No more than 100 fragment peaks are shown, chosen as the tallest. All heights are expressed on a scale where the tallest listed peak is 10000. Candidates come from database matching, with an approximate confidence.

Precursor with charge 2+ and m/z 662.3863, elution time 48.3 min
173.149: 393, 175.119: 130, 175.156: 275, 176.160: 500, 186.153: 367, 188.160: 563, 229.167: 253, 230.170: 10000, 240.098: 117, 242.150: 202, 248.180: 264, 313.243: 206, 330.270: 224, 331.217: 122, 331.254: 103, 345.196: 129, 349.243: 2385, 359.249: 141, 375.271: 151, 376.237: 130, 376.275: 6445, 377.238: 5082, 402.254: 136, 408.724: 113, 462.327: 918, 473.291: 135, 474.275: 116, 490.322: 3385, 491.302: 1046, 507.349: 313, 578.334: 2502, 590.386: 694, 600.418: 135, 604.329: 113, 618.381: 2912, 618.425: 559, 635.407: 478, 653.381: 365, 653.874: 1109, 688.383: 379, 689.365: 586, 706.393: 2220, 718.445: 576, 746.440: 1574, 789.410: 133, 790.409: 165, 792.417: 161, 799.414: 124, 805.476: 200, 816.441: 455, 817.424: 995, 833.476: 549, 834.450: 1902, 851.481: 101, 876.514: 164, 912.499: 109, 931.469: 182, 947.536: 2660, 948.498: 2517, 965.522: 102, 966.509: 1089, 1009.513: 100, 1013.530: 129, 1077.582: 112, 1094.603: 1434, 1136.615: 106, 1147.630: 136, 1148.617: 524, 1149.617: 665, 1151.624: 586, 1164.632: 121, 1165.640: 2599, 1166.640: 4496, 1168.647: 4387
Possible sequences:
- [+229.1629]-FLQQSDK[+229.1629] (confidence 99%)
Molecular formula: C54[13C]8H100N12[15N]2O17
Backbone bonds with an ion: 6 of 6
Organism: Drosophila melanogaster
Measured neutral mass: 1322.758 Da
Ions assigned:
230.170 cleaved tag
376.275 y1
377.238 b1
490.322 b2
618.381 b3
947.536 y6
948.498 b6
578.334 y3
349.243 a1
706.393 y4
834.450 y5
746.440 b4
653.874 precursor-NH3++
491.302 y2
817.424 y5-NH3
462.327 a2
590.386 a3
689.365 y4-NH3
718.445 a4
833.476 b5
816.441 b5-NH3
688.383 y4-H2O
653.381 precursor-H2O++
242.150 internal-LQ
805.476 a5
931.469 b6-NH3
359.249 y1-NH3
473.291 y2-H2O
474.275 y6++
408.724 y5-H2O++

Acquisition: Biological source: Drosophila melanogaster. Conditions of this sample: run type: fraction series; strain: w1118; material: thorax (skeletal muscle), male; mixed conditions: age 1 week and 8 weeks; fraction: 1. The protease here was trypsin. Which instrument and fragmentation? Orbitrap Fusion and HCD.